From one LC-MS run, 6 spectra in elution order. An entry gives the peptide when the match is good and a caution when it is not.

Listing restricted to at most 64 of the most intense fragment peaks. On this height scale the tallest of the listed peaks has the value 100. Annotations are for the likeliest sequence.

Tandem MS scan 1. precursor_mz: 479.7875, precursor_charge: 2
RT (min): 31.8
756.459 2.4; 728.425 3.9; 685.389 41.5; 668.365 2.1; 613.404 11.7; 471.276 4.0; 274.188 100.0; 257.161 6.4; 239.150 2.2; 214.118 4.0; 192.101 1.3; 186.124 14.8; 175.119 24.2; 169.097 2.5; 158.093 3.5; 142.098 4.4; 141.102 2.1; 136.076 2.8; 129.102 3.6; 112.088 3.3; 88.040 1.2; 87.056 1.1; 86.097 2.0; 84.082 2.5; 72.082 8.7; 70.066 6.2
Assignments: nothing assigned
What it could be: no peptide assigned
Precursor neutral mass: 957.560 Da

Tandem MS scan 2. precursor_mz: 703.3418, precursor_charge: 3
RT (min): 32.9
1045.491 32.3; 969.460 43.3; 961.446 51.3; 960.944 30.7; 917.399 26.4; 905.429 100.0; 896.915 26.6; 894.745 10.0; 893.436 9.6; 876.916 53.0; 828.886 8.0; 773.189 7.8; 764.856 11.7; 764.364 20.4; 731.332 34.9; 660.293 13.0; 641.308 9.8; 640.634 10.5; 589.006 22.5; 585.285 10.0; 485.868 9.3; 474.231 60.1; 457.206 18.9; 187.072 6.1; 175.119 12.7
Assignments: 175.119 is y1 | 474.231 is y4 | 660.293 is y6 | 731.332 is y7 | 917.399 is y9 | 1045.491 is y10 | 764.364 is y15^2 | 876.916 is y17^2 | 905.429 is y18^2 | 969.460 is y19^2 | 457.206 is y4-NH3 | 896.915 is y18-NH3^2 | 960.944 is y19-NH3^2 | 187.072 is internal-GE | 961.446 is y19-NH3^2 13C
What it could be:
- GIQGPQGPRGDKGEAGEP[+15.9949]GER (prob. 70%)
- anything else (prob. 30%)
Precursor neutral mass: 2107.004 Da

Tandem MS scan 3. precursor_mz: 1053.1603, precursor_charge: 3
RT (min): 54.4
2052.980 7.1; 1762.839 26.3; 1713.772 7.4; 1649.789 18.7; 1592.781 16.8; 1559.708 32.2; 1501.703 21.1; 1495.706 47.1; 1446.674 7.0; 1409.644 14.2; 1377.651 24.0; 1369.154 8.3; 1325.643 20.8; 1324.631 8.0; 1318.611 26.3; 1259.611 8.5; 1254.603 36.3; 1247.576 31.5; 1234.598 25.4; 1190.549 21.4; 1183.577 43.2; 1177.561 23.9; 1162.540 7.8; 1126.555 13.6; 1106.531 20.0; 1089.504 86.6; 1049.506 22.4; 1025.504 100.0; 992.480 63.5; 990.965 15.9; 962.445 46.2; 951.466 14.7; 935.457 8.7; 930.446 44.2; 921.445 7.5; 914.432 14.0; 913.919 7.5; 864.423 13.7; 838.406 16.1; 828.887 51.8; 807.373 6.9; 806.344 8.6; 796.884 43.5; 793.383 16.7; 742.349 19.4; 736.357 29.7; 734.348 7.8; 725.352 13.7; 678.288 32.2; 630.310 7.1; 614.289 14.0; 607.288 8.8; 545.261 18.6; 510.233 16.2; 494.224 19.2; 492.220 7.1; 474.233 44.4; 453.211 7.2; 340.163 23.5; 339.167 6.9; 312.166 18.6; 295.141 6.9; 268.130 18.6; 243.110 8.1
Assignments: 474.233 is y4 | 678.288 is y6 | 806.344 is y7 | 1089.504 is y10 | 545.261 is y10^2 | 1190.549 is y11 | 1247.576 is y12 | 1318.611 is y13 | 1446.674 is y15 | 1559.708 is y16 | 828.887 is y17^2 | 1713.772 is y18 | 913.919 is y19^2 | 962.445 is y20^2 | 990.965 is y21^2 | 1324.631 is y29^2 | 1409.644 is y31^2 | 243.110 is b4 | 340.163 is b5 | 453.211 is b6 | 510.233 is b7 | 607.288 is b8 | 1106.531 is b14 | 1177.561 is b15 | 1234.598 is b16 | 1501.703 is b19 | 614.289 is y6-CH4SO | 1025.504 is y10-CH4SO | 1126.555 is y11-CH4SO | 1183.577 is y12-CH4SO | 1325.643 is y14-CH4SO | 1592.781 is y17-CH4SO | 1649.789 is y18-CH4SO | 1762.839 is y19-CH4SO | 930.446 is y20-CH4SO^2 | 492.220 is b7-H2O | 742.349 is b19-H2O^2 | 312.166 is a5 | 268.130 is internal-GPP[+15.9949] | 339.167 is internal-AGPP[+15.9949] | 494.224 is internal-PP[+15.9949]GPE
What it could be:
- GGAGPP[+15.9949]GPEGGKGAAGPP[+15.9949]GPP[+15.9949]GAAGTP[+15.9949]GLQGM[+15.9949]P[+15.9949]GER (prob. 70%)
- anything else (prob. 30%)
Precursor neutral mass: 3156.459 Da

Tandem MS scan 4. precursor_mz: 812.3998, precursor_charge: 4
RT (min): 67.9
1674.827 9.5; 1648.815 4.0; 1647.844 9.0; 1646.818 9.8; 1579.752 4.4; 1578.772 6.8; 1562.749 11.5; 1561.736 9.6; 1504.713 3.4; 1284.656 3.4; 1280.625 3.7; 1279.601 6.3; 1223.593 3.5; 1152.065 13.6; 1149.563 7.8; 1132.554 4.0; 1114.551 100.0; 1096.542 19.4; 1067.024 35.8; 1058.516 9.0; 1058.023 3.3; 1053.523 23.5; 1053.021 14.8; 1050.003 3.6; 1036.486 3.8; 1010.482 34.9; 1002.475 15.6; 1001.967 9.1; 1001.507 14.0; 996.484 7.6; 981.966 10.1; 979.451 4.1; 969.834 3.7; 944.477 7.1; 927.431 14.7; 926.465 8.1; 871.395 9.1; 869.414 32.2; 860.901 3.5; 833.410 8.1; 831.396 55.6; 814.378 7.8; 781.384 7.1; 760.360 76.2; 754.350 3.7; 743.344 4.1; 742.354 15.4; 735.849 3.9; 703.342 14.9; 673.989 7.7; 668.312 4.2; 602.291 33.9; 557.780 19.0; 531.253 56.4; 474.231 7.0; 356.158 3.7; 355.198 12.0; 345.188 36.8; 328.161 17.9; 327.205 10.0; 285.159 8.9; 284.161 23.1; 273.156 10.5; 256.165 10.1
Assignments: 345.188 is y3 | 474.231 is y4 | 531.253 is y5 | 602.291 is y6 | 703.342 is y7 | 760.360 is y8 | 831.396 is y9 | 944.477 is y10 | 1001.507 is y11 | 1114.551 is y12 | 557.780 is y12^2 | 1284.656 is y14 | 814.378 is b9 | 871.395 is b10 | 735.849 is b16^2 | 869.414 is b19^2 | 981.966 is b21^2 | 1010.482 is b22^2 | 673.989 is b22^3 | 1067.024 is b23^2 | 1152.065 is b25^2 | 328.161 is y3-NH3 | 742.354 is y8-H2O | 743.344 is y8-NH3 | 926.465 is y10-H2O | 1096.542 is y12-H2O | 860.901 is b19-NH3^2 | 1001.967 is b22-NH3^2 | 1058.023 is b23-H2O^2 | 1058.516 is b23-NH3^2 | 273.156 is internal-SGK | 284.161 is internal-GLP[+15.9949] | 285.159 is internal-NGL | 355.198 is internal-P[+15.9949]GLA | 356.158 is internal-P[+15.9949]GAN | 1002.475 is b22-NH3^2 13C
What it could be:
- GESGKP[+15.9949]GANGLSGERGPP[+15.9949]GPQGLP[+15.9949]GLAGTAGEP[+15.9949]GR (prob. 30%)
- anything else (prob. 70%)
Precursor neutral mass: 3245.570 Da

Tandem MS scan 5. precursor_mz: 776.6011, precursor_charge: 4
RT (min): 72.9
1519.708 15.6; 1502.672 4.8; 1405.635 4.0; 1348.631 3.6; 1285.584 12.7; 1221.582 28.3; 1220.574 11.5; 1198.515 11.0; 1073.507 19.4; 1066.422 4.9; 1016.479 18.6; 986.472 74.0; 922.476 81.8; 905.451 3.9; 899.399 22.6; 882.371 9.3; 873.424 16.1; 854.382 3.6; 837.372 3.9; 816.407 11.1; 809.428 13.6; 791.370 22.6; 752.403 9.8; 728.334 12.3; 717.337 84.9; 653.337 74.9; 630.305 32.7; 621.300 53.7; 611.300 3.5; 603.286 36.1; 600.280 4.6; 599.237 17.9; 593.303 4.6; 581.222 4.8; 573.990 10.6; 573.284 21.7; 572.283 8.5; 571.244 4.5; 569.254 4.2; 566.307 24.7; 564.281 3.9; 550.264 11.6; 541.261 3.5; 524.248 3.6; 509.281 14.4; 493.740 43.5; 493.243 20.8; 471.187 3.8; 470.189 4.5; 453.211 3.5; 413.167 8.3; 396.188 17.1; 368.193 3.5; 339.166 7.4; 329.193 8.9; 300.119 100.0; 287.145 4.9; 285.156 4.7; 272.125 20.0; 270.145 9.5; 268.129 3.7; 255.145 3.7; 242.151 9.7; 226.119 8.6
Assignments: 329.193 is y3 | 573.284 is y5 | 287.145 is y5^2 | 630.305 is y6 | 717.337 is y7 | 816.407 is y8 | 873.424 is y9 | 986.472 is y10 | 493.740 is y10^2 | 1285.584 is y13 | 268.129 is b3 | 493.243 is b6 | 550.264 is b7 | 621.300 is b8 | 791.370 is b10 | 1016.479 is b12 | 1073.507 is b13 | 1220.574 is b14 | 1348.631 is b15 | 1405.635 is b16 | 1519.708 is b17 | 255.145 is y2-NH3 | 509.281 is y5-CH4SO | 566.307 is y6-CH4SO | 653.337 is y7-CH4SO | 752.403 is y8-CH4SO | 809.428 is y9-CH4SO | 922.476 is y10-CH4SO | 1221.582 is y13-CH4SO | 603.286 is b8-H2O | 1502.672 is b17-NH3 | 593.303 is a8 | 226.119 is internal-PQ | 270.145 is internal-P[+15.9949]GV | 300.119 is internal-P[+15.9949]GE | 339.166 is internal-P[+15.9949]GPA | 396.188 is internal-P[+15.9949]GPQ | 413.167 is internal-P[+15.9949]GEP[+15.9949] | 453.211 is internal-P[+15.9949]GPQG | 470.189 is internal-P[+15.9949]GEP[+15.9949]G | 569.254 is internal-P[+15.9949]GEP[+15.9949]GV | 600.280 is internal-P[+15.9949]GPQGF
What it could be:
- GPP[+15.9949]GPAGAP[+15.9949]GPQGFQGNP[+15.9949]GEP[+15.9949]GEP[+15.9949]GVSGPM[+15.9949]GPR (prob. 65%)
- anything else (prob. 35%)
Precursor neutral mass: 3102.375 Da

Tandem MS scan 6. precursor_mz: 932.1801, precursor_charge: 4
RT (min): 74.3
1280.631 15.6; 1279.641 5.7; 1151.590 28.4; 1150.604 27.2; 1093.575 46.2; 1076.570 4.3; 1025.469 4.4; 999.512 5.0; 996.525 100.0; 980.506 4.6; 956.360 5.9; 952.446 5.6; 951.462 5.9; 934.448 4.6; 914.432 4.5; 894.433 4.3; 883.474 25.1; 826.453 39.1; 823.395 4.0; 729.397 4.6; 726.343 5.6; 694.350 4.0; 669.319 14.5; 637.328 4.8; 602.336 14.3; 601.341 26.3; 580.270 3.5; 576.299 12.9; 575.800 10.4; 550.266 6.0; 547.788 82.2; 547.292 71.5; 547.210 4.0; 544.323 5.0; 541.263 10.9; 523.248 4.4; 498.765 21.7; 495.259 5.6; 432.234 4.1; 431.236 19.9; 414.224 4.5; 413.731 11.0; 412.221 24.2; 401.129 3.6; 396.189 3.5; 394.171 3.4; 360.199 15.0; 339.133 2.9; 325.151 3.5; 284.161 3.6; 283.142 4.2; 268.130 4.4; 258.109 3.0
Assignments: 360.199 is y3 | 431.236 is y4 | 544.323 is y5 | 601.341 is y6 | 729.397 is y7 | 826.453 is y8 | 413.731 is y8^2 | 883.474 is y9 | 996.525 is y10 | 498.765 is y10^2 | 1093.575 is y11 | 547.292 is y11^2 | 1150.604 is y12 | 575.800 is y12^2 | 1279.641 is y13 | 258.109 is b3 | 541.263 is b6 | 669.319 is b7 | 726.343 is b8 | 823.395 is b9 | 894.433 is b10 | 951.462 is b11 | 523.248 is b6-H2O | 268.130 is internal-GPP[+15.9949] | 283.142 is internal-QGP | 284.161 is internal-P[+15.9949]GL | 325.151 is internal-GPP[+15.9949]G | 396.189 is internal-P[+15.9949]GPQ | 401.129 is internal-P[+15.9949]GDD | 412.221 is internal-P[+15.9949]GLQ | 550.266 is internal-PP[+15.9949]GPQG | 576.299 is y12^2 13C
What it could be:
- AGEP[+15.9949]GLQGPAGP[+15.9949]P[+15.9949]GEKGEP[+15.9949]GDDGPSGAEGPP[+15.9949]GPQGLAGQR (prob. 20%)
- AGEP[+15.9949]GLQGPAGPP[+15.9949]GEKGEP[+15.9949]GDDGP[+15.9949]SGAEGPP[+15.9949]GPQGLAGQR (prob. 15%)
- anything else (prob. 65%)
Too few site-determining ions to place the modification firmly.
Precursor neutral mass: 3724.691 Da

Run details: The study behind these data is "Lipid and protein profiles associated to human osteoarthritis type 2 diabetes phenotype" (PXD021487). Organism(s): Homo sapiens. Human articular cartilage from osteoarthritis patients with or without type 2 diabetes was profiled to find protein (and lipid) differences linked to the metabolic osteoarthritis/diabetes phenotype. The proteomic part uses label-free shotgun LC-MS/MS of cartilage digests. Sample details: material: cartilage; clinical group: osteoarthritis. The peptides come from proteins digested with trypsin. The mass spectrometer used was Q Exactive, with HCD as the fragmentation method.